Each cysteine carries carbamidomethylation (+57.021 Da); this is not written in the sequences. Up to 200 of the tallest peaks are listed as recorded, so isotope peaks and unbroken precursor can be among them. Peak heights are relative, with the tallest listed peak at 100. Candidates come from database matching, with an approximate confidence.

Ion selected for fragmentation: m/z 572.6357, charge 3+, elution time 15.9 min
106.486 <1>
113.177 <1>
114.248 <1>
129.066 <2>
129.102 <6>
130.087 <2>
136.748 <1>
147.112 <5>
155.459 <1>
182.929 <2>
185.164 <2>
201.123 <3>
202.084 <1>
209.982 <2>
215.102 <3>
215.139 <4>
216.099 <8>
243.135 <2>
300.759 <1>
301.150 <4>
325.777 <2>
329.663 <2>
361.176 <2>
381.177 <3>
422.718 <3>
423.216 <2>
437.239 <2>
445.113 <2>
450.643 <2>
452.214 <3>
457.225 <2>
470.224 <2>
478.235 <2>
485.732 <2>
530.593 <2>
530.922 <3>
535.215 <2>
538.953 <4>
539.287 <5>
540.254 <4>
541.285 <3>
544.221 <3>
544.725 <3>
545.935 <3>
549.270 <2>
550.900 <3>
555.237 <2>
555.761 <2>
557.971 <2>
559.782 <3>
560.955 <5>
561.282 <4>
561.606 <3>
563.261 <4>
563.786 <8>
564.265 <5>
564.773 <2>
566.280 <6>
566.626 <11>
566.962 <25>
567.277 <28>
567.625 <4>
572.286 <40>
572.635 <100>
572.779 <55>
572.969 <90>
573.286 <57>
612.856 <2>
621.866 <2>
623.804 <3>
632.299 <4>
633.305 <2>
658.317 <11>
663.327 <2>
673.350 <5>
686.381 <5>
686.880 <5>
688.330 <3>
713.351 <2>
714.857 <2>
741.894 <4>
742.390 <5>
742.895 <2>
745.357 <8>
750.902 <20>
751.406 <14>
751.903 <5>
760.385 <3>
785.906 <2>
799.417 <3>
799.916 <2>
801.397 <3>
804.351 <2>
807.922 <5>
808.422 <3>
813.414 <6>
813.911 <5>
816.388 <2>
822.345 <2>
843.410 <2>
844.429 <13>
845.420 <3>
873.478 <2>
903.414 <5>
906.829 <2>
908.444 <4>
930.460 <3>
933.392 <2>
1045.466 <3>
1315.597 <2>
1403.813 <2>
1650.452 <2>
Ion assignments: 147.11 (y1 +K) | 632.30 (y5) | 760.39 (y6 +K) | 873.48 (y7 +I) | 437.24 (y7++) | 621.87 (y10++ +QKI) | 686.38 (y11++ +E) | 750.90 (y12++ +E) | 807.92 (y13++ +N) | 538.95 (y13+++) | 216.10 (b2 +TN) | 843.41 (b7) | 129.10 (y1-H2O) | 130.09 (y1-NH3) | 742.39 (y6-H2O) | 612.86 (y10-H2O++) | 741.89 (y12-H2O++) | 799.42 (y13-NH3++) | 566.63 (parent-H2O+++) | 566.96 (parent-NH3+++) | 572.64 (parent+++) | 539.29 (y13+++ M+1) | 572.97 (parent+++ M+1) | 633.31 (y5 M+1) | 686.88 (y11++ M+1) | 751.41 (y12++ M+1) | 751.90 (y12++ M+2) | 799.92 (y13-NH3++ M+1) | 808.42 (y13++ M+1)
Ranking:
1. TNEEQKIIKDNQQK, 0.99
Mods: none
Monoisotopic mass: 1714.8850 Da
Residues whose order the peaks leave open: Q5-I7, D10-Q13

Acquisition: Sample details: run type: standard. Precursors were fragmented using HCD. These are synthetic peptides, not a digest.